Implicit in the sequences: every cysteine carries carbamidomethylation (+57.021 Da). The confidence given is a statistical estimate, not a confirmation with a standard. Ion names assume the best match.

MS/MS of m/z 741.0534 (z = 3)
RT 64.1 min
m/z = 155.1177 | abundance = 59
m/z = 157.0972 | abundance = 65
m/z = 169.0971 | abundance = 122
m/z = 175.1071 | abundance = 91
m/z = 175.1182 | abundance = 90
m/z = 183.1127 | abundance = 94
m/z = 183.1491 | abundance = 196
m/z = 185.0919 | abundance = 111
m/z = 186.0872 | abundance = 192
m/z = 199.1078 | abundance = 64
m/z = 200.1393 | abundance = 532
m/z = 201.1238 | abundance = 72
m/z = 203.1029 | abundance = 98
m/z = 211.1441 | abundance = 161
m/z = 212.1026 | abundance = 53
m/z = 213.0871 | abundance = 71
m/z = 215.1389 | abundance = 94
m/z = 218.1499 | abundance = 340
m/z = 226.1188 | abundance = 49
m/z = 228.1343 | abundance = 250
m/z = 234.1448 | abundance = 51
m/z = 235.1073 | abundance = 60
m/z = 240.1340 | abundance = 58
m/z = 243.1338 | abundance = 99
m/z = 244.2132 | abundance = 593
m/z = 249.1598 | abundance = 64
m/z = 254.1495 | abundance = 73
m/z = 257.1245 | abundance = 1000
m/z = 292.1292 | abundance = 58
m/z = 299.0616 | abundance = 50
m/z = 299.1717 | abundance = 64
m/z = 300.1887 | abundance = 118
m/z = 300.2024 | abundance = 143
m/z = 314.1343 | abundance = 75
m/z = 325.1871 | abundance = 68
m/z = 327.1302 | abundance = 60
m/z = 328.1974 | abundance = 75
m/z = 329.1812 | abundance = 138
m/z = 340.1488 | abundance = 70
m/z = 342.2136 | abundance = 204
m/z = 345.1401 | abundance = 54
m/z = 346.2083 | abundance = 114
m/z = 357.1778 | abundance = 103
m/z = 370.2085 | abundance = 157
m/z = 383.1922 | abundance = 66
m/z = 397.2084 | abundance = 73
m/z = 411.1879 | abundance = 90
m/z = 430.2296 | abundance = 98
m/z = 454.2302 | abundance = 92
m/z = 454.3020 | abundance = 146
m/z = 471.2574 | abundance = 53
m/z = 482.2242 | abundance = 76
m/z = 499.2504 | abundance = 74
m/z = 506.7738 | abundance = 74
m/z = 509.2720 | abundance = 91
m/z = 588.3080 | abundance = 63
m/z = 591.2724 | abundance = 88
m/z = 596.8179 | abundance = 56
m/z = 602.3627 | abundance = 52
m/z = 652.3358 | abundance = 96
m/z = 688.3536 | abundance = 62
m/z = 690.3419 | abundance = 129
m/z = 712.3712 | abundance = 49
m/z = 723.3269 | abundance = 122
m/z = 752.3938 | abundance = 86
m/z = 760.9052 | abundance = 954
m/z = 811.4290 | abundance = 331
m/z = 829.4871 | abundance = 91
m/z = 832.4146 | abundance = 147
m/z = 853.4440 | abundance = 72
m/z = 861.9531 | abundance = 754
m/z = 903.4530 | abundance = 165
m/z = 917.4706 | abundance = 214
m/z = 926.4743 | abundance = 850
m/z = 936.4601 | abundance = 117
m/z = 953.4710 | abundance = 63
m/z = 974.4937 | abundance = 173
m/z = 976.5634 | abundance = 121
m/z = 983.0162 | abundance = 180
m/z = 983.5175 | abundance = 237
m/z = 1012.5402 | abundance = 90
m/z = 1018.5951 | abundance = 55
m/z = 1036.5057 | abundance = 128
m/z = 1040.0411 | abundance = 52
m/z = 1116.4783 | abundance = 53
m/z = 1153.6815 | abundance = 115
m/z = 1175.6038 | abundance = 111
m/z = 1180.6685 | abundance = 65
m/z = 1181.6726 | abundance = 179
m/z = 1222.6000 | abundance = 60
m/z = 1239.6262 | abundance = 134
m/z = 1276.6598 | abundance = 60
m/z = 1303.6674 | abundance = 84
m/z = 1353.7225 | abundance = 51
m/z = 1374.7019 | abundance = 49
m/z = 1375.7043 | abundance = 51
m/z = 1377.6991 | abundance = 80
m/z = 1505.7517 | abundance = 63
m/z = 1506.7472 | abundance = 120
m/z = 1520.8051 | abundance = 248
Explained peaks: 218.1499 y2, 346.2083 y3, 509.2720 y4, 936.4601 y8, 1239.6262 y10, 1520.8051 y13, 760.9052 y13++, 811.4290 y14++, 861.9531 y15++, 926.4743 y16++, 983.0162 y17++, 1040.0411 y18++, 257.1245 b3, 370.2085 b4, 499.2504 b5, 200.1393 y2-H2O, 201.1238 y2-NH3, 328.1974 y3-H2O, 329.1812 y3-NH3, 1222.6000 y10-NH3, 752.3938 y13-NH3++, 853.4440 y15-NH3++, 917.4706 y16-H2O++, 482.2242 b5-NH3, 342.2136 a4, 471.2574 a5, 169.0971 internal-PA, 175.1071 internal-TT-CO, 185.0919 internal-TT-H2O, 186.0872 internal-AN, 199.1078 internal-TP, 203.1029 internal-TT, 215.1389 internal-LE-CO, 228.1343 internal-NL, 235.1073 internal-AY, 243.1338 internal-LE, 292.1292 internal-YQ, 299.1717 internal-ANL, 357.1778 internal-NLE, 983.5175 y17++ isotope
Ranking:
  AANLETTPAIFRPVCAYQAK | high
PTMs: only the fixed ones | Molecular formula: C99H157N27O29S | Precursor mass error: +1.0 ppm | Intensity explained: 60% | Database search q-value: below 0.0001 | Taxon: Entamoeba histolytica | Order not shown by the fragments: P8-I10, F11-R12, P13-A16, A19-K20

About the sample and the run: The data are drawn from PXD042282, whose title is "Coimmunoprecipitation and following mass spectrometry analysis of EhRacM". Species: Entamoeba histolytica HM-1:IMSS. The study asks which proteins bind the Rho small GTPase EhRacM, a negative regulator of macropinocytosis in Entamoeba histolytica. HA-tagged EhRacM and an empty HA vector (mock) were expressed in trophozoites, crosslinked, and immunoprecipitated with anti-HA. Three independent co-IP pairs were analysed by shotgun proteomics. Sample conditions: strain: HM-1:IMSS; material: trophozoites; genotype: empty vector (pEhEx-HA mock); treatment: DSP crosslinking; medium: BIS medium; extract: anti-HA co-immunoprecipitation eluate. Protease for the digest: trypsin. The spectra were recorded on Orbitrap Fusion Lumos.